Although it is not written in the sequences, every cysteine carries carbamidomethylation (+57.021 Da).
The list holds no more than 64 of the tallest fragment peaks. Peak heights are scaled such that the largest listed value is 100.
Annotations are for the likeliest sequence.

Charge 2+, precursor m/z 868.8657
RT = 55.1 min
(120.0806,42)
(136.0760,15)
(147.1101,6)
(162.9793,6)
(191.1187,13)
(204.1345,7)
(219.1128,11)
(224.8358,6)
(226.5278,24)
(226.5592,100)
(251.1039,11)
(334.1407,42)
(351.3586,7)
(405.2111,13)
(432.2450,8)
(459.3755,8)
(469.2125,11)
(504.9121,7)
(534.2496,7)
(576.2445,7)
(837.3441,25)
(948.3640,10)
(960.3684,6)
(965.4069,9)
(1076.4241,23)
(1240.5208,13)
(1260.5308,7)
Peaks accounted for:
147.1101  y1 +K
204.1345  y2 +G
405.2111  y4 +SN
534.2496  y5 +E
837.3441  y8 +GDM
965.4069  y9 +Q
1240.5208  y11 +FQ
219.1128  b2 +FA
334.1407  b3 +D
948.3640  y9-NH3
1076.4241  y10-NH3
191.1187  a2
120.0806  immonium F
136.0760  immonium Y
Top hit: FADYFQQGDMESNGK
Estimated confidence: very strong, 99%
PTMs: none | Molecular formula: C75H105N19O27S | Calculated monoisotopic mass: 1735.7148 Da | Error: +1.2 ppm | Intensity explained: 53% | Bonds covered: 9 of 14 | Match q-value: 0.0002 | Order taken from the database: F1-A2, F5-Q6, G8-M10, S12-N13

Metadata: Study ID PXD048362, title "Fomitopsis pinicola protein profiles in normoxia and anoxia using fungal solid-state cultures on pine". This sample is of Fomitopsis pinicola origin. The protease used was trypsin. Tandem mass spectra were obtained on Orbitrap Exploris 480.